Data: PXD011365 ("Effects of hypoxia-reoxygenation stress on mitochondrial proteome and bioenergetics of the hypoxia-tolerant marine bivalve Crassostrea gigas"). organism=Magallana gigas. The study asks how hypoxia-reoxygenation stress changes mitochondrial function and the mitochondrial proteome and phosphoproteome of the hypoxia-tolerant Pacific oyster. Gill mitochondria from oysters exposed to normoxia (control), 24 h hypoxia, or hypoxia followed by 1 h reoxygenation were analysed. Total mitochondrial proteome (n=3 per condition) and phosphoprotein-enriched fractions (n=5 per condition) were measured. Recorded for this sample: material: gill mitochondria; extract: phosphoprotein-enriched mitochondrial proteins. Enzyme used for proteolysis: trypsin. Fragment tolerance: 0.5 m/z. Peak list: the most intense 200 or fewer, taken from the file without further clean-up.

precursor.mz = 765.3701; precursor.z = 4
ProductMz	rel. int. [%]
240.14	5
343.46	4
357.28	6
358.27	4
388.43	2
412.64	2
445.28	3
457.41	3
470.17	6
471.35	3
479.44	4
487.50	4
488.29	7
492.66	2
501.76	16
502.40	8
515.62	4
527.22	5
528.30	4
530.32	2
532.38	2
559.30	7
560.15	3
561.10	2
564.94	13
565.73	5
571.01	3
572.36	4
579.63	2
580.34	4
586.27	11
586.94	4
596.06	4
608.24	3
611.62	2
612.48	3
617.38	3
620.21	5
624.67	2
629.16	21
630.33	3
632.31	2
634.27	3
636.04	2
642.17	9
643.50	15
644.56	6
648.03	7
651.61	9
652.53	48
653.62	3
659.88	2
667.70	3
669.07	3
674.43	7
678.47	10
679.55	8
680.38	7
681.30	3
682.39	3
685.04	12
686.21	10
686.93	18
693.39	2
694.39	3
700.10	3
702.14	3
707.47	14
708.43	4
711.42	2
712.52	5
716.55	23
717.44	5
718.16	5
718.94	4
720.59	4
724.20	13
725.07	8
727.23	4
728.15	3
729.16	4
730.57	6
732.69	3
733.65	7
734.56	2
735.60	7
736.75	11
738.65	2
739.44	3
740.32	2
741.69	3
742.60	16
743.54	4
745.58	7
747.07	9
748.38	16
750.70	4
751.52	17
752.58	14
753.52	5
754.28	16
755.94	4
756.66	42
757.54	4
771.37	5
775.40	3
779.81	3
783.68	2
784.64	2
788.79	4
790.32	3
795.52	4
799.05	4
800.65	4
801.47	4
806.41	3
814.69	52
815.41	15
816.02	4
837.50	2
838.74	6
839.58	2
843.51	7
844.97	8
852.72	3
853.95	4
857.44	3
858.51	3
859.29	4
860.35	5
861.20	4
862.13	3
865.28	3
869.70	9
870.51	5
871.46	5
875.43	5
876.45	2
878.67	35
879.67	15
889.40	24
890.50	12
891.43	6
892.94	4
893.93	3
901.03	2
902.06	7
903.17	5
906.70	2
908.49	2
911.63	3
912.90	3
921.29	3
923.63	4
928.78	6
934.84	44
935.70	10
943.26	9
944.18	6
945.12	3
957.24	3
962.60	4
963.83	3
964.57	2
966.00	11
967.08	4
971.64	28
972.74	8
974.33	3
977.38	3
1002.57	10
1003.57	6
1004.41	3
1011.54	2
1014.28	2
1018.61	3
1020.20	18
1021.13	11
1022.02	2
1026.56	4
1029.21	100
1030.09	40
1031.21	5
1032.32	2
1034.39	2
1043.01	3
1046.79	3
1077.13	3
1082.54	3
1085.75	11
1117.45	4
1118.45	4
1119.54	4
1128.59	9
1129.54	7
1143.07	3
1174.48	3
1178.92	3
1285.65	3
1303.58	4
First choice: KEPGDFTNIN[Deamidated]GEQSGQVKPSSDGIDNPVK - probable, 95%
Monoisotopic mass: 3057.4527 Da
Precursor error: -0.5 ppm
Bond coverage: 13 of 28
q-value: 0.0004
Labelled peaks:
- 572.36: y5
- 857.44: y8
- 1128.59: y11
- 564.94: y11++
- 678.47: y13++
- 814.69: y16++
- 878.67: y17++
- 586.27: y17+++
- 943.26: y18++
- 1029.21: y20++
- 1085.75: y21++
- 724.20: y21+++
- 934.84: y27+++
- 527.22: b5
- 775.40: b7
- 889.40: b8
- 1002.57: b9
- 501.76: b9++
- 1117.45: b10
- 1174.48: b11
- 1303.58: b12
- 652.53: b12++
- 716.55: b13++
- 966.00: b18++
- 1020.20: y20-H2O++
- 629.16: y18+++ or y12++
- 742.60: y14++ or y7
- 971.64: y19++ or b28+++
- 890.50: b8 13C
- 1003.57: b9 13C
- 1129.54: y11 13C